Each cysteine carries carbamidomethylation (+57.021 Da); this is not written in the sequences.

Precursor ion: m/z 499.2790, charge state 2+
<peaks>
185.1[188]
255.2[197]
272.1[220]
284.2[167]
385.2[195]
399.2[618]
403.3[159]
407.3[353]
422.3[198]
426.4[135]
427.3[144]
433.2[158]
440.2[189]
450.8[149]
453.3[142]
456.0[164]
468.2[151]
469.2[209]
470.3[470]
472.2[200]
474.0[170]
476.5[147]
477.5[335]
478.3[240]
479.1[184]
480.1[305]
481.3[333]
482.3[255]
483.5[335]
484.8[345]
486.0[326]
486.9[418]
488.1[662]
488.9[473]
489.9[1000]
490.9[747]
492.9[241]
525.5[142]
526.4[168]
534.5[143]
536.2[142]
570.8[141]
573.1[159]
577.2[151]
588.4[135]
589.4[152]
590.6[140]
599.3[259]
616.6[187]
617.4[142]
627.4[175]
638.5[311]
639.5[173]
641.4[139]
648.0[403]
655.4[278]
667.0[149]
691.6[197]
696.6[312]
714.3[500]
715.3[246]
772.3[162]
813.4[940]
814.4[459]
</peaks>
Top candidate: AIVDVPMPR
How sure: very high
Theoretical neutral mass: 996.5426 Da | Intensity explained: 25% | Bonds covered: 5 of 8 | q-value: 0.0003 | From protein: Cell migration-inducing and hyaluronan-binding protein (Cemip, Q8BI06) | Protein positions: 1189-1197 | Species: Mus musculus | Precursor neutral mass: 996.543 Da | Order not shown by the fragments: A1-I2, V5-P6, P8-R9
Peak identities:
- 272.1: y2
- 403.3: y3
- 599.3: y5
- 714.3: y6
- 813.4: y7
- 407.3: y7++
- 185.1: b2
- 284.2: b3
- 399.2: b4
- 385.2: y3-H2O
- 715.3: y6 M+1
- 814.4: y7 M+1

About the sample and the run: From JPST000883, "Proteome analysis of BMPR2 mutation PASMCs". organism=Mus musculus. Experimental condition: material: pulmonary artery smooth muscle cells; treatment: hypoxia. Protease used: trypsin. Acquired on Orbitrap Fusion ETD. MS2 resolution: low (0.5 m/z tolerance).